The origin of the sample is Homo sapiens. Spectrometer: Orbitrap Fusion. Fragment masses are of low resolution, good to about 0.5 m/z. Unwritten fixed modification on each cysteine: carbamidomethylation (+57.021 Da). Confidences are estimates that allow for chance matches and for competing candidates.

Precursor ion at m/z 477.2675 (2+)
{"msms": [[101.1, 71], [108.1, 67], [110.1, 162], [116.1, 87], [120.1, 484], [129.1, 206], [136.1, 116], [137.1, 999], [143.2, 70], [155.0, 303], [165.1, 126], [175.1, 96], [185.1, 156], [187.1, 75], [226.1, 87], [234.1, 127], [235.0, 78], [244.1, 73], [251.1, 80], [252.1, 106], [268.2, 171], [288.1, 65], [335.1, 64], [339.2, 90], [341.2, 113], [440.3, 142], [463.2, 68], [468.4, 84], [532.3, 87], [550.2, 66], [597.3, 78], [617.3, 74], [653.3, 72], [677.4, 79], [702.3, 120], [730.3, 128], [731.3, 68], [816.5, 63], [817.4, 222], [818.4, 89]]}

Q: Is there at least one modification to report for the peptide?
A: Yes, the peptide carries a heavy SILAC label on K1 and a heavy SILAC label on K8.

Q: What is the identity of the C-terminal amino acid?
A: K, lysine.

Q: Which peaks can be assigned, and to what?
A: y1 155.0; y2 268.2; y3 339.2; y4 440.3; y6 702.3; y7 817.4; b2 252.1; y1-H2O 137.1; y2-NH3 251.1; b2-H2O 234.1; b5-H2O 597.3; precursor-H2O^2 468.4; Imm-F 120.1; y7 isotope 818.4

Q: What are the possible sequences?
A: K[Label:13C(6)15N(2)]DFDTALK[Label:13C(6)15N(2)]
Confidence: confident, 99%

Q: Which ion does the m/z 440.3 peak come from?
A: m/z 440.3 represents y4, namely the last 4 residues (TALK), charge 1+.

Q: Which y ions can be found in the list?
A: y1, y2, y3, y4, y6 and y7.

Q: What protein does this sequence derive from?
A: Stress-induced-phosphoprotein 1 (STIP1, P31948), residues 239 to 246.

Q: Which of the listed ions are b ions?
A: b2.